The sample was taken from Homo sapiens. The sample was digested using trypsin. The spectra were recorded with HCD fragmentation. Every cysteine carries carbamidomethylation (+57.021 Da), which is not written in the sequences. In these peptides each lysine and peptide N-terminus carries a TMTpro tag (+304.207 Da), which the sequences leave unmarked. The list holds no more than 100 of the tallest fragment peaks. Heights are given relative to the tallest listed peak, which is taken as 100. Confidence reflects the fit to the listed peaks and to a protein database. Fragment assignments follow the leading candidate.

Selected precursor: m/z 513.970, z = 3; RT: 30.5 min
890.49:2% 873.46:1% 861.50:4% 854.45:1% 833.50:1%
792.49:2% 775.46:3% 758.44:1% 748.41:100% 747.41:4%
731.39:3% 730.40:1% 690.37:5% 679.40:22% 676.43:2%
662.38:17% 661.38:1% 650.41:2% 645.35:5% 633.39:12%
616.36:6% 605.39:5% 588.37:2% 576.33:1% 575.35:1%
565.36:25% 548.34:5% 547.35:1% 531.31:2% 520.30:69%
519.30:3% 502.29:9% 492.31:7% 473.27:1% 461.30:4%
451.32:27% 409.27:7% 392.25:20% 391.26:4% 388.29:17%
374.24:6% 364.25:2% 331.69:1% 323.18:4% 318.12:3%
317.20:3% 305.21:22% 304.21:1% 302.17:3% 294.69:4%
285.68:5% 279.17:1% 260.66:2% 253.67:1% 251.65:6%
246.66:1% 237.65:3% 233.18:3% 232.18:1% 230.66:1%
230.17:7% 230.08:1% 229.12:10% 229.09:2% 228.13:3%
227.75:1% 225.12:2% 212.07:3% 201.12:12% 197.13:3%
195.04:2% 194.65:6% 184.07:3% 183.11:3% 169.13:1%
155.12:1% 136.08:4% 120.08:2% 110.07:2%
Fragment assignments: b4 at 748.41; b2 at 520.30; y1 at 451.32; y2 at 565.36; whole tag at 305.21; y3 at 679.40; b1 at 392.25; y3-NH3 at 662.38; int. LD-CO at 201.12; b3 at 633.39; int. LD at 229.12; b2-H2O at 502.29; a2 at 492.31; b3-NH3 at 616.36; y2-NH3 at 548.34; a3 at 605.39; b5 at 861.50; b4-NH3 at 731.39; int. IN at 228.13; y4-NH3 at 775.46; a1 at 364.25; int. NN at 229.09; y5-NH3 at 890.49; y4 at 792.49; a5 at 833.50; y3-NH3²⁺ at 331.69; b4-H2O at 730.40; y2-H2O at 547.35
Proposed peptide: SQLDINNK (prob. 0.99)
Intensity explained: 72%
Bond coverage: 7 of 7
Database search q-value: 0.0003
Species: Homo sapiens
Precursor neutral mass: 1538.888 Da